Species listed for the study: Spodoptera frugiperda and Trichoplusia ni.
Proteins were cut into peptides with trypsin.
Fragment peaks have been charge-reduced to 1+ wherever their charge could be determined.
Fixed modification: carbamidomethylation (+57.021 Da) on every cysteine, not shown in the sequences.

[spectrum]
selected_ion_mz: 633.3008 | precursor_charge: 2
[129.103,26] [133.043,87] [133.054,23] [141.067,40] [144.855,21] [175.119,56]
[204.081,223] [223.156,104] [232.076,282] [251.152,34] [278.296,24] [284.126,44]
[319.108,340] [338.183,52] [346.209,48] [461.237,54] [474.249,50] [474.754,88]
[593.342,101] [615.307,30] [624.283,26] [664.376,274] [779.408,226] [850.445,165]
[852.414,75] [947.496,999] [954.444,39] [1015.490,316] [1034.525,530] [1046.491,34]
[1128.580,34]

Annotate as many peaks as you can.
y1 175.12; y2 338.18; y5 593.34; y6 664.38; y7 779.41; y8 850.45; y9 947.50; y9^2+ 474.25; y10 1034.53; b2 232.08; b3 319.11; a1 133.04; a2 204.08; internal-PAD 284.13

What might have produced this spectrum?
CASPADAGVVYR
Confidence in the match: confident, 99%